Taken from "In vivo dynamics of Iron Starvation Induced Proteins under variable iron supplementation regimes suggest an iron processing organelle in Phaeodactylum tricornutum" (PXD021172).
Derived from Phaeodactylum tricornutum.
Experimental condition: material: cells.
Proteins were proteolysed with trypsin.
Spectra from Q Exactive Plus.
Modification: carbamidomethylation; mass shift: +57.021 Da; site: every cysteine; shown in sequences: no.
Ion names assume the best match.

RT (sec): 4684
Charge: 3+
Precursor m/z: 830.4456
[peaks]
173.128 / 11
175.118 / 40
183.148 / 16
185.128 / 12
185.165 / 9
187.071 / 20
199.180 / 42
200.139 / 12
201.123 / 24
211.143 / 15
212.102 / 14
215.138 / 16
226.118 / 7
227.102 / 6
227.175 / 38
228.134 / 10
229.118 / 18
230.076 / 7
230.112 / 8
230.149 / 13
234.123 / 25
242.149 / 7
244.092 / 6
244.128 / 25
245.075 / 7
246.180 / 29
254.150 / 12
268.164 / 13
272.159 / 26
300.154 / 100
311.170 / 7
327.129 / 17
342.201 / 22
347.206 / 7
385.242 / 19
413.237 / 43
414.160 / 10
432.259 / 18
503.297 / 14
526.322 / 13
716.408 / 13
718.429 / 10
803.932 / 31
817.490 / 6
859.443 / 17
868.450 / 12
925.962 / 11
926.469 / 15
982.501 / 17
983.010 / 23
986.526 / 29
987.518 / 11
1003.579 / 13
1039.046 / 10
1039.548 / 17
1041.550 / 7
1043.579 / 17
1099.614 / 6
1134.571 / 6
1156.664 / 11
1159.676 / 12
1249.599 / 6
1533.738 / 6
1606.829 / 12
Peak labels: 246.180 y2, 432.259 y3, 503.297 y4, 716.408 y6, 1043.579 y9, 1156.664 y10, 803.932 y14²⁺, 868.450 y15²⁺, 925.962 y16²⁺, 982.501 y17²⁺, 1039.046 y18²⁺, 187.071 b2, 300.154 b3, 413.237 b4, 526.322 b5, 859.443 y15-H2O²⁺, 272.159 a3, 385.242 a4, 342.201 DIL internal, 926.469 y16²⁺ isotope, 983.010 y17²⁺ isotope, 1039.548 y18²⁺ isotope
Best hit: ADILLLDEPTN(deam)HLDVINVAWVK - 0.95
Mods: deamidation on N11 | Formula: C114H181N27O35 | Monoisotopic mass: 2488.3213 Da | Cleavages seen: 13 of 21 | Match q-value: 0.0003 | From protein: ABC transporter domain-containing protein (PHATRDRAFT_27838, B7G0T6) | Taxon: Phaeodactylum tricornutum